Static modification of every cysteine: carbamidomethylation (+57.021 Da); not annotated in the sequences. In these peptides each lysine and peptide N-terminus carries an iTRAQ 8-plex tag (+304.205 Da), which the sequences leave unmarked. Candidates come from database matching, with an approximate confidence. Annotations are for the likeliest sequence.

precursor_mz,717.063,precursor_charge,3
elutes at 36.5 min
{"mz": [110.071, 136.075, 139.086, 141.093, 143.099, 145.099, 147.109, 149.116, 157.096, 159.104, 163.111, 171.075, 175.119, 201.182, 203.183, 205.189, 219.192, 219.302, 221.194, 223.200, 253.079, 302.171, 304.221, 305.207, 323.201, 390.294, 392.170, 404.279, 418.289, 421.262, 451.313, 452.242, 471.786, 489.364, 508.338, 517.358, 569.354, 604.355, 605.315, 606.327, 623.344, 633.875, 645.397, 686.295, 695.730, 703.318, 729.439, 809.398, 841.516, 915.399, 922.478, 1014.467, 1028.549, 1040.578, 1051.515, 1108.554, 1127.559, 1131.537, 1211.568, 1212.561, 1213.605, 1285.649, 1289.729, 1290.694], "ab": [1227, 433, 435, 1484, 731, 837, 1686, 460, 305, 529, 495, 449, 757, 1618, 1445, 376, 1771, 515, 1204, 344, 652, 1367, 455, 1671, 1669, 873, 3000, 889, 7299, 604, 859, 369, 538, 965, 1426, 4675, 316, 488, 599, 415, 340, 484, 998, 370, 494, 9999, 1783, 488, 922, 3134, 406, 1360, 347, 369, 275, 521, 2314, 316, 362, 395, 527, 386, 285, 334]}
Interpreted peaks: 451.313 [y1 +K], 508.338 [y2 +G], 645.397 [y3 +H], 323.201 [y3²⁺], 841.516 [y5 +PV], 421.262 [y5²⁺], 471.786 [y6²⁺ +T], 452.242 [b1 +M[Oxidation]], 809.398 [b4 +LDE], 922.478 [b5 +I], 1051.515 [b6 +E], 1108.554 [b7 +G], 695.730 [precursor-CH4SO³⁺], 110.071 [H immonium]
Ranked matches:
- M[Oxidation]LDEIEGVTPVHGK: 0.90
Calculated mass: 2148.1710 Da
Bonds covered: 10 of 13
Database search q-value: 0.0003
Organism: Penaeus vannamei
Measured neutral mass: 2148.167 Da
Residues the ladder does not order: L2-E4, P10-V11

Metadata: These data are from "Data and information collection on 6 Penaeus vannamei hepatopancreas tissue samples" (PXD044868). Organism: Penaeus vannamei. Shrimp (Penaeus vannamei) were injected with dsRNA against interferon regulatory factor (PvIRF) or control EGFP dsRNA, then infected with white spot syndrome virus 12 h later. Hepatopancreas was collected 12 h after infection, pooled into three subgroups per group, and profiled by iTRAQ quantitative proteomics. Sample conditions: material: hepatopancreas; treatment: white spot syndrome virus infection; time: 12 h post infection. Digestion was done with trypsin. Spectra were acquired on Q Exactive HF.